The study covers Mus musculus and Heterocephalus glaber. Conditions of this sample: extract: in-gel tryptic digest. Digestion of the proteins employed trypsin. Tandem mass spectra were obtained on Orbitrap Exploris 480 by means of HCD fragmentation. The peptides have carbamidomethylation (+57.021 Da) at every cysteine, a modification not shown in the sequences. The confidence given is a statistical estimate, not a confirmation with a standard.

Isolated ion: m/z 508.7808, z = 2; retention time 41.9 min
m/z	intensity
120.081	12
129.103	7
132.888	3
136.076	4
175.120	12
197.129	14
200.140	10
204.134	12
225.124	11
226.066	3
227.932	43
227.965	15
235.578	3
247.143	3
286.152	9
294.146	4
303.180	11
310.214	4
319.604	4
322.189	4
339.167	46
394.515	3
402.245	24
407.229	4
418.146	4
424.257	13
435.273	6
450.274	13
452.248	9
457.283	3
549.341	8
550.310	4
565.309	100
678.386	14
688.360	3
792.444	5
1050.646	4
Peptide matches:
1. (-17.03)-QLNIYVQR (very high, 99%)
Formula: C46H73N13O13 | Calculated mass: 1015.5451 Da | Precursor mass error: +1.9 ppm | Intensity explained: 60% | Bond coverage: 6 of 7 | Observed mass: 1015.547 Da | Order not shown by the fragments: Q1-L2
Peak assignments:
565.309  y4
339.167  b3
402.245  y3
197.129  a2
678.386  y5
424.257  a4
175.120  y1
225.124  b2
303.180  y2
452.248  b4
286.152  y2-NH3
792.444  y6
136.076  immonium Y